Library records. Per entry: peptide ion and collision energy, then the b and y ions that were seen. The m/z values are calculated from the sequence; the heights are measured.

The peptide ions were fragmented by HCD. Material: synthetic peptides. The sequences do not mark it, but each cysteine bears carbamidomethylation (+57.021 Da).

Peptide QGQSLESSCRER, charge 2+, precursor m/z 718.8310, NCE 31
```
[175.119,999] = y1
[186.087,500] = b2
[314.146,333] = b3
[397.682,333] = y6^2
[626.291,333] = y10^2
[654.802,333] = y11^2
[794.357,666] = y6
[923.400,333] = y7
[1123.516,333] = y9
[1262.543,500] = b11
```

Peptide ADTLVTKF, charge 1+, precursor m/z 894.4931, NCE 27
```
[288.119,460] = b3
[294.181,440] = y2
[395.229,819] = y3
[401.203,999] = b4
[494.297,320] = y4
[500.271,789] = b5
[601.319,460] = b6
[607.381,70] = y5
[708.429,430] = y6
[729.414,100] = b7
```

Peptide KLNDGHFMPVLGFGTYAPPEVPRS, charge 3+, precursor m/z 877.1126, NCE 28
```
[342.687,70] = y6^2
[359.204,70] = y3
[391.214,470] = y7^2
[458.272,60] = y4
[472.226,80] = b8^2
[520.753,70] = b9^2
[570.287,100] = b10^2
[587.315,40] = y5
[626.829,110] = b11^2
[655.340,150] = b12^2
[665.337,30] = b6
[684.367,130] = y6
[728.874,100] = b13^2
[757.385,100] = b14^2
[781.420,999] = y7
[807.909,180] = b15^2
[812.405,40] = b7
[852.457,340] = y8
[889.440,80] = b16^2
[924.959,160] = b17^2
[943.445,200] = b8
[1015.521,170] = y9
[1116.568,60] = y10
[1139.567,40] = b10
[1173.590,120] = y11
[1252.651,30] = b11
[1309.672,50] = b12
[1320.658,30] = y12
```

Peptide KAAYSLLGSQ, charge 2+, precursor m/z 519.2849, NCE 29
```
[147.076,999] = y1
[200.139,20] = b2
[234.108,420] = y2
[271.176,60] = b3
[291.130,320] = y3
[374.224,50] = b7^2
[402.734,50] = b8^2
[404.214,160] = y4
[434.240,150] = b4
[446.250,30] = b9^2
[517.298,40] = y5
[521.272,60] = b5
[604.330,60] = y6
[634.356,330] = b6
[747.440,539] = b7
[767.393,20] = y7
[804.461,300] = b8
[891.493,340] = b9
```

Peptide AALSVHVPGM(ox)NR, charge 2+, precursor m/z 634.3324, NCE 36
```
[143.081,108] = b2
[175.119,270] = y1
[256.166,135] = b3
[289.162,27] = y2
[343.198,175] = b4
[413.703,54] = y7^2
[442.266,40] = b5
[493.219,40] = y4
[579.325,351] = b6
[590.271,999] = y5
[678.393,149] = b7
[689.340,283] = y6
[826.399,324] = y7
[925.467,27] = y8
[1012.499,67] = y9
```